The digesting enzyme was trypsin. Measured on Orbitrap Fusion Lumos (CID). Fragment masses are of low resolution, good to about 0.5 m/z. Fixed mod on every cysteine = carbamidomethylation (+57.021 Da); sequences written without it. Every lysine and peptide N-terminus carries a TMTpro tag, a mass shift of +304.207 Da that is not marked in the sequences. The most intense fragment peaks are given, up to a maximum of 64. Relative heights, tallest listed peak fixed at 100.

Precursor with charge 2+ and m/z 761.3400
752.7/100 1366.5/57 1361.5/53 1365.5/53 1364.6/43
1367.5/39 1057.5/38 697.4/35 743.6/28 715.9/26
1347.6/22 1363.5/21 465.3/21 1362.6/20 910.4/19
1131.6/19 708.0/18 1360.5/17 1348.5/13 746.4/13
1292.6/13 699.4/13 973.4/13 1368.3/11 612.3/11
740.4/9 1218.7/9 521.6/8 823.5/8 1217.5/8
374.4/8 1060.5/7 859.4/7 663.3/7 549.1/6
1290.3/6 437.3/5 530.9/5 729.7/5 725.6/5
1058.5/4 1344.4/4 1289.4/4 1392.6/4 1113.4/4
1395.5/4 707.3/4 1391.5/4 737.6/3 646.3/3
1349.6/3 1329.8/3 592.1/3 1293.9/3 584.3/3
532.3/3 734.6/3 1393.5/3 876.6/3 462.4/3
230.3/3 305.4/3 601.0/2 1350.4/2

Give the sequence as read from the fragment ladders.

The precursor's neutral mass is 1520.665 Da, given m/z 761.3400 and charge 2+.

Reading the y ions from the C-terminus, with water plus a proton (19.018) as the start:
y? 462.4: +443.4 = an unresolved gap
y? 663.3: +200.9 = a gap that fits N + S (order open)
y? 823.5: +160.2 = C(+57.02)
y? 910.4: +86.9 = S
y? 1057.5: +147.1 = F
Taking the last y ion from MH+ leaves 464.2 = C(+57.02) with the terminal +304.21

b series, read from the N-terminus, starting from a proton (1.007):
b1 465.3: +464.3 = C(+57.02) with the terminal +304.21
b2 612.3: +147.0 = F
b3 699.4: +87.1 = S
b4 859.4: +160.0 = C(+57.02)
b5 973.4: +114.0 = N
b6 1060.5: +87.1 = S
b7 1131.6: +71.1 = A
b8 1218.7: +87.1 = S
b9 1347.6: +128.9 = E
Beyond the last b ion, up to the whole peptide (MH+, less water): 156.1 = R

Answer: the peptide is CFSCNSASER, with calculated mass 1520.667 Da.

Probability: 0.99
Assignments: [(437.3, "a1"), (462.4, "y4"), (465.3, "b1"), (532.3, "y5-NH3"), (584.3, "a2"), (612.3, "b2"), (646.3, "y6-NH3"), (663.3, "y6"), (699.4, "b3"), (752.7, "prec-H2O²⁺"), (823.5, "y7"), (859.4, "b4"), (910.4, "y8"), (973.4, "b5"), (1057.5, "y9"), (1058.5, "y9 isotope"), (1060.5, "b6"), (1131.6, "b7"), (1218.7, "b8"), (1347.6, "b9"), (1348.5, "b9 isotope")]